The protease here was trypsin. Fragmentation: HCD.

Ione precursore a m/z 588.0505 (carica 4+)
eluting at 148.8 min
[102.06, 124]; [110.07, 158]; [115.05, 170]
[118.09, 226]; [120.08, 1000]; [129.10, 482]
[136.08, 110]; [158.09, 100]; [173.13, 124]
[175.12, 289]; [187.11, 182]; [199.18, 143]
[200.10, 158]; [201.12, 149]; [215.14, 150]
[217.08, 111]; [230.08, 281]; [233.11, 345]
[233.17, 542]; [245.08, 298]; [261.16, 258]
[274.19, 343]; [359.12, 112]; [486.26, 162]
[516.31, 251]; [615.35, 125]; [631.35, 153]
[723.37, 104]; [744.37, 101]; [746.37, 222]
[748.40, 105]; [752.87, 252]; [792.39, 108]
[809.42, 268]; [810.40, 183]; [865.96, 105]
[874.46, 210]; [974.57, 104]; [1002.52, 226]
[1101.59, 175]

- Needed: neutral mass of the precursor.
  It comes to 2348.173 Da, via (m/z − 1.00728) × 4.

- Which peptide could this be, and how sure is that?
  GGDEIFLLC[+57.0215]DKVQKDDIEVR
Confidence: almost certain, 99%

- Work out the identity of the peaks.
  102.06 imm E, 115.05 b2, 120.08 imm F, 158.09 y1-NH3, 175.12 y1, 217.08 internal-DE-CO, 230.08 b3, 233.17 internal-IF-CO, 245.08 internal-DE, 261.16 internal-IF, 274.19 y2, 359.12 b4, 516.31 y4, 615.35 y10++, 631.35 y5, 744.37 y12-NH3++, 746.37 y6, 752.87 y12++, 809.42 y13++, 865.96 y14++, 874.46 y7, 1002.52 y8, 1101.59 y9

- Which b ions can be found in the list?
  b2, b3 and b4.

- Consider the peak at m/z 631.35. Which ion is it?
  Ion: y5. m/z: 631.35. Corresponds to the last 5 residues (DIEVR), charge 1+.

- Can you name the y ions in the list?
  y1, y2, y4, y5, y6, y7, y8, y9, y10, y12, y13 and y14.